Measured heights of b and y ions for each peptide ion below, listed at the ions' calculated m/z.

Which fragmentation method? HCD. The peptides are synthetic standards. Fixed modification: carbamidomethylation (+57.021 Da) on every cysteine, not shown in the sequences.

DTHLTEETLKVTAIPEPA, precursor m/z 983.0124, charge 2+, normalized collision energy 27
187.11;100 <y2>
354.14;14 <b3>
413.20;68 <y4>
467.22;15 <b4>
526.29;7 <y5>
568.27;5 <b5>
597.32;2 <y6>
684.85;3 <b12^2>
697.32;2 <b6>
720.37;10 <b13^2>
776.91;16 <b14^2>
825.44;2 <b15^2>
826.36;8 <b7>
889.96;14 <b16^2>
925.50;5 <y17^2>
927.41;8 <b8>
938.49;4 <b17^2>
1040.49;8 <b9>
1168.58;5 <b10>
1267.65;6 <b11>
1368.70;4 <b12>
1439.74;3 <b13>
1498.80;3 <y14>
1552.82;15 <b14>

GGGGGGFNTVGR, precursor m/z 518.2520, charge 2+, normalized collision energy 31
115.05;18 <b2>
172.07;16 <b3>
175.12;30 <y1>
229.09;25 <b4>
232.14;68 <y2>
286.11;19 <b5>
331.21;34 <y3>
343.14;7 <b6>
347.19;5 <y6^2>
375.70;3 <y7^2>
404.21;5 <y8^2>
432.26;45 <y4>
432.72;13 <y9^2>
461.23;16 <y10^2>
489.74;8 <y11^2>
546.30;100 <y5>
693.37;43 <y6>
750.39;60 <y7>
807.41;65 <y8>
864.43;25 <y9>
921.45;14 <y10>

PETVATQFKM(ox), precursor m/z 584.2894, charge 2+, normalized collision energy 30
166.05;46 <y1>
227.10;100 <b2>
294.15;33 <y2>
328.15;58 <b3>
427.22;19 <b4>
441.22;29 <y3>
498.26;12 <b5>
569.28;17 <y4>
599.30;6 <b6>
670.32;40 <y5>
727.36;11 <b7>
741.36;71 <y6>
840.43;29 <y7>
874.43;8 <b8>
941.48;71 <y8>
1002.53;6 <b9>
1070.52;22 <y9>

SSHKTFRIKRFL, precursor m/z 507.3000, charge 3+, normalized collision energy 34
132.10;5 <y1>
175.07;7 <b2>
271.14;2 <b5^2>
279.17;2 <y2>
312.13;8 <b3>
422.72;4 <b7^2>
435.27;3 <y3>
490.31;3 <y7^2>
540.84;44 <y8^2>
563.37;3 <y4>
604.88;100 <y9^2>
673.41;36 <y10^2>
676.45;6 <y5>
716.93;6 <y11^2>
844.44;5 <b7>

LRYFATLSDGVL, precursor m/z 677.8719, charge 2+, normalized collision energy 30
132.10;11 <y1>
231.17;9 <y2>
270.19;3 <b2>
288.19;5 <y3>
433.26;8 <b3>
476.77;8 <b8^2>
534.28;4 <b9^2>
562.79;16 <b10^2>
580.32;9 <b4>
603.33;2 <y6>
651.36;16 <b5>
752.41;23 <b6>
865.49;32 <b7>
952.53;11 <b8>
1067.55;17 <b9>
1124.57;100 <b10>
1223.64;16 <b11>

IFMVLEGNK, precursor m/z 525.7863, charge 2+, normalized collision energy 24
261.16;45 <y2>
318.18;4 <y3>
392.20;10 <b3>
447.22;8 <y4>
469.24;5 <y8^2>
491.27;5 <b4>
560.30;22 <y5>
604.35;1 <b5>
659.37;27 <y6>
790.42;100 <b7>
937.48;27 <y8>

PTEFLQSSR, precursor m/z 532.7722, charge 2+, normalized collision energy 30
175.12;6 <y1>
199.11;35 <b2>
262.15;7 <y2>
328.15;21 <b3>
349.18;16 <y3>
475.22;14 <b4>
477.24;35 <y4>
588.30;4 <b5>
590.33;42 <y5>
737.39;61 <y6>
866.44;100 <y7>
967.48;97 <y8>

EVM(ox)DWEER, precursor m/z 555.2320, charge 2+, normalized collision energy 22
175.12;17 <y1>
229.12;18 <b2>
304.16;43 <y2>
376.15;7 <b3>
433.20;93 <y3>
441.18;100 <y6^2>
490.71;11 <y7^2>
619.28;42 <y4>
677.26;2 <b5>
734.31;92 <y5>
806.30;2 <b6>
881.35;42 <y6>

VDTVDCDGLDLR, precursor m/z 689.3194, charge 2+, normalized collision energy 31
175.12;7 <y1>
215.10;27 <b2>
288.20;46 <y2>
316.15;29 <b3>
403.23;7 <y3>
424.70;2 <y7^2>
482.21;2 <y8^2>
516.31;2 <y4>
530.25;2 <b5>
531.75;2 <y9^2>
573.34;24 <y5>
688.36;17 <y6>
848.39;34 <y7>
963.42;100 <y8>
1062.49;24 <y9>
1163.54;16 <y10>
1278.56;9 <y11>